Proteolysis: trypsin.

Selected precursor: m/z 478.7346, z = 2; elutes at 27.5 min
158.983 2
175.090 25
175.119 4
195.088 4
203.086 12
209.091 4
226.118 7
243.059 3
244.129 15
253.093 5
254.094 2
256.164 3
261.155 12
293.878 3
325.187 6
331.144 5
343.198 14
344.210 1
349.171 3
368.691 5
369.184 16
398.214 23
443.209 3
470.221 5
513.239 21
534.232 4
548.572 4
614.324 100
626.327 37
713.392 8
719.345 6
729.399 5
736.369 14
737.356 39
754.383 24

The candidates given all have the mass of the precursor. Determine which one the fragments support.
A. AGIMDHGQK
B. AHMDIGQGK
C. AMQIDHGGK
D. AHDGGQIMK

C; AMQIDHGGK.

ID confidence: 0.99
Annotation: y7-NH3+ (737.356), y6+ (626.327), a2+ (175.090), y7+ (754.383), y4+ (398.214), y5+ (513.239), y7-NH3++ (369.184), y3-NH3+ (244.129), y7-H2O+ (736.369), b2+ (203.086), y3+ (261.155), internal-DH (253.093), p-NH3++ (470.221), b3+ (331.144), y7-H2O++ (368.691), internal-HG (195.088), y8++ (443.209)